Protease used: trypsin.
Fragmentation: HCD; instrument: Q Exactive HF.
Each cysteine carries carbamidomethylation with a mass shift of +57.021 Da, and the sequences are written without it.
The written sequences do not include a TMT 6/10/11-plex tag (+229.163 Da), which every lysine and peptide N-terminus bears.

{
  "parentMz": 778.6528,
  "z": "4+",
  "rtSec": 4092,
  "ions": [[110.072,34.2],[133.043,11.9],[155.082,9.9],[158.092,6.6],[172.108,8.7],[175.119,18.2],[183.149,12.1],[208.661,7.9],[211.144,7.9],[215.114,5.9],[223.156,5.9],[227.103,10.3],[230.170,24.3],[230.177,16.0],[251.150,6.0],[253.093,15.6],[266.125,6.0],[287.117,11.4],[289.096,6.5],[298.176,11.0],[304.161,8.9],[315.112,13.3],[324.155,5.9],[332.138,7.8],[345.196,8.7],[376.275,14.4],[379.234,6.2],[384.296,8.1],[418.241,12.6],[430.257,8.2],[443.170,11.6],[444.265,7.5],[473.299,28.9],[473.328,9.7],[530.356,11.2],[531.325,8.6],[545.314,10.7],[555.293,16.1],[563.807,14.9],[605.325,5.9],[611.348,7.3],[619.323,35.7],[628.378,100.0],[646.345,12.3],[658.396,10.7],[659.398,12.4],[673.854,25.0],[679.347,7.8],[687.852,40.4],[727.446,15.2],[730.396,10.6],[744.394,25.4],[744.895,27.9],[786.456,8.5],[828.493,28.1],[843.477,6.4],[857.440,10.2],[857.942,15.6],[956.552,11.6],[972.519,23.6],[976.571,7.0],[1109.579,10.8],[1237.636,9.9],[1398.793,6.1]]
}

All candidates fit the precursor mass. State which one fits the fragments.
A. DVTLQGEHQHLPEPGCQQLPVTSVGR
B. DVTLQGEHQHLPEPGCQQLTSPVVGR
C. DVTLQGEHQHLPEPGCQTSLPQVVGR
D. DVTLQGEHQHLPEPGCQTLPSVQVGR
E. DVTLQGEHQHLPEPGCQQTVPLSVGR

E, peptide DVTLQGEHQHLPEPGCQQTVPLSVGR.

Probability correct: 99%
What each peak is: Imm-H at 110.072, Imm-C(cam) at 133.043, int(PG) at 155.082, y1-NH3 at 158.092, y1 at 175.119, int(LP-CO) at 183.149, int(LP) at 211.144, y2-NH3 at 215.114, int(HL-CO) at 223.156, int(PE) at 227.103, intact tag at 230.170, int(HL) at 251.150, int(HQ) at 266.125, int(CQ) at 289.096, int(TVP) at 298.176, int(PGC) at 315.112, int(PEP) at 324.155, b1 at 345.196, y4 at 418.241, int(PGCQ) at 443.170, b2 at 444.265, y5 at 531.325, b3 at 545.314, b8++ at 555.293, y6-NH3 at 611.348, b9++ at 619.323, y6 at 628.378, b4 at 658.396, b10++ at 687.852, y7 at 727.446, b11++ at 744.394, b11++ isotope at 744.895, b5 at 786.456, y8 at 828.493, b6 at 843.477, b13++ at 857.440, b13++ isotope at 857.942, y9 at 956.552, b7 at 972.519, b8 at 1109.579, b9 at 1237.636